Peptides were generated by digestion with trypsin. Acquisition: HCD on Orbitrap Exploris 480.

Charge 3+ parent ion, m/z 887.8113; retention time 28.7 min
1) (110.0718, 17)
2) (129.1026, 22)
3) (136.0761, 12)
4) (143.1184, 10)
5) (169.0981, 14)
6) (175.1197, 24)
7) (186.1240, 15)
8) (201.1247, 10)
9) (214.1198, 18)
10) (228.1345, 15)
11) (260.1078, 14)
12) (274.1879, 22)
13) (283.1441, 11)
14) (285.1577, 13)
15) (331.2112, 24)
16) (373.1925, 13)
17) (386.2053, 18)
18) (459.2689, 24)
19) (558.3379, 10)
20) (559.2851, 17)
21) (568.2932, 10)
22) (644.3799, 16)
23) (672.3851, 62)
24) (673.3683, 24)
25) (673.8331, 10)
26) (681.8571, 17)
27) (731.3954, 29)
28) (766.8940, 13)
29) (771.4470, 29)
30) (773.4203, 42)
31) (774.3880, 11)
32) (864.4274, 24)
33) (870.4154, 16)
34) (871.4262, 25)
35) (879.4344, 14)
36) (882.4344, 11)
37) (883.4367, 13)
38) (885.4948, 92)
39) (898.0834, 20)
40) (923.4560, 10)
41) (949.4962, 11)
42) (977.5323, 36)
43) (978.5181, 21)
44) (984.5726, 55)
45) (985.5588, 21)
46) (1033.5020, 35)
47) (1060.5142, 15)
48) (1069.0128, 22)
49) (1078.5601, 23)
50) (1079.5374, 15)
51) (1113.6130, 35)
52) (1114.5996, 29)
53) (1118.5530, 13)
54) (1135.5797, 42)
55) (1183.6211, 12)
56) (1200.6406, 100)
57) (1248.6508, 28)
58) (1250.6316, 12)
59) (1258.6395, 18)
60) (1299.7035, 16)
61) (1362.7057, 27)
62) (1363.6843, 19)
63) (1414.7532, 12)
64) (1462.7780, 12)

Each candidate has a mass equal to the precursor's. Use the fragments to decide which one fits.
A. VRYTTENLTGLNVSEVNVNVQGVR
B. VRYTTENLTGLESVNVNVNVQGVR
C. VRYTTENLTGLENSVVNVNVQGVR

(A)

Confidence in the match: 0.99
Annotated peaks: 136.0761 (immonium Y), 175.1197 (y(1)), 186.1240 (internal-NV-CO), 214.1198 (internal-NV), 228.1345 (internal-NL), 274.1879 (y(2)), 285.1577 (internal-GLN), 331.2112 (y(3)), 386.2053 (internal-NLTG), 459.2689 (y(4)), 558.3379 (y(5)), 559.2851 (b(10)-H2O++), 568.2932 (b(10)++), 672.3851 (y(6)), 681.8571 (b(12)++), 731.3954 (b(13)++), 771.4470 (y(7)), 864.4274 (b(7)), 885.4948 (y(8)), 984.5726 (y(9)), 1078.5601 (b(9)), 1113.6130 (y(10)), 1118.5530 (b(10)-NH3), 1135.5797 (b(10)), 1183.6211 (y(11)-NH3), 1200.6406 (y(11)), 1248.6508 (b(11)), 1299.7035 (y(12)), 1362.7057 (b(12))